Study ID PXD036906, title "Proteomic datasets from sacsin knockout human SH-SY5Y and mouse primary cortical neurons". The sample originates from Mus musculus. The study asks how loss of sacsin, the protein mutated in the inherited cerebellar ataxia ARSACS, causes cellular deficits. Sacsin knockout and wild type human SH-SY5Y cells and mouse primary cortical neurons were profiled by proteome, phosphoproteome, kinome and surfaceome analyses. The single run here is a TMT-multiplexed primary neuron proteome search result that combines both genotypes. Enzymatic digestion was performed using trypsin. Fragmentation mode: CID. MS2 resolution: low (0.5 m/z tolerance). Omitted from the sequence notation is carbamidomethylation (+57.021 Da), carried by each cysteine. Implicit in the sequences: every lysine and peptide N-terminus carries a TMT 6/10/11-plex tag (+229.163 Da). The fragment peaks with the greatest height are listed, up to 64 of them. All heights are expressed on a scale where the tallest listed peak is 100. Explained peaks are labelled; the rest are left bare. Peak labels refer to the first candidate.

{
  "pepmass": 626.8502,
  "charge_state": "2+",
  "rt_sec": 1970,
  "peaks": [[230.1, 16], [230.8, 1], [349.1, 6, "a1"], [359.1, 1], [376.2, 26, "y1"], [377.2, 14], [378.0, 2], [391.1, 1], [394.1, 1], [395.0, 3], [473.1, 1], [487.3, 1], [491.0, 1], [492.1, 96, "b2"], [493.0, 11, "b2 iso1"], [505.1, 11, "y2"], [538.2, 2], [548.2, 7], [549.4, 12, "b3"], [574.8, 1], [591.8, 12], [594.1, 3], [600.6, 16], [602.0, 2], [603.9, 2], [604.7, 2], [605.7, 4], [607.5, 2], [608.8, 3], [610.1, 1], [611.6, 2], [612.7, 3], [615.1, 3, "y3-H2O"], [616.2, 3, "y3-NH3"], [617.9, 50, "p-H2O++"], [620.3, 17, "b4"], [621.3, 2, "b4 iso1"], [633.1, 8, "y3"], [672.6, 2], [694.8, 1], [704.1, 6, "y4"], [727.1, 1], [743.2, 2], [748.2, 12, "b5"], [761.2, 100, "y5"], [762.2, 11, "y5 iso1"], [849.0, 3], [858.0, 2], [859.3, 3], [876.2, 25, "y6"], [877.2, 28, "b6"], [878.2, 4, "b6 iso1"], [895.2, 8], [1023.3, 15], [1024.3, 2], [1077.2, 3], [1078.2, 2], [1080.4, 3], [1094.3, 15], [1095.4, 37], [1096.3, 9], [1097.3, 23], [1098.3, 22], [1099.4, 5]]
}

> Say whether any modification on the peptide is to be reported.
No.

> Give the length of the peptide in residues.
7 residues long.

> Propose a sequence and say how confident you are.
#1 FDGAQEK, confident

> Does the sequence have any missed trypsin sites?
Missed cleavages: none.

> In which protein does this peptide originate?
Protein unc-13 homolog A (Unc13a, Q4KUS2), residues 13 to 19.

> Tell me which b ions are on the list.
b2, b3, b4, b5 and b6.